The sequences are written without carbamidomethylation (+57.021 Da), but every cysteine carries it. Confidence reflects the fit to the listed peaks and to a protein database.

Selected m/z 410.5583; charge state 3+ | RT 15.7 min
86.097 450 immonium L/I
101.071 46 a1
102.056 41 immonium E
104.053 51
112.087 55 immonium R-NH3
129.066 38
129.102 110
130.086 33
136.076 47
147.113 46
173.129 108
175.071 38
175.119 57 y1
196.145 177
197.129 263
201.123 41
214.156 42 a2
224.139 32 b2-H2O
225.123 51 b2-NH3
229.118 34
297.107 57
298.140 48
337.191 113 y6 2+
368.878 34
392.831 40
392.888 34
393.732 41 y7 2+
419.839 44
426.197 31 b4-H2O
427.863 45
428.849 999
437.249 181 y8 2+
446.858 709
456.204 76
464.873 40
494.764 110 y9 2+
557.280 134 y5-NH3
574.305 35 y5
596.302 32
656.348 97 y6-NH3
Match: QLDSIVGERGR
Estimated probability: 99%
Next best: none
Mods: none; Molecular formula: C50H88N18O18; Calculated mass: 1228.6524 Da; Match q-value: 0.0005

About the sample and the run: Species: Saccharomyces cerevisiae. Experimental condition: strain: BY4741; material: anti-HA immunoprecipitate of cell lysate; genotype: wild type; treatment: anti-HA immunoprecipitation; medium: YPD; extract: in-gel tryptic digest. The proteins were cleaved with trypsin. MS2 spectra: HCD, acquired on Q Exactive HF.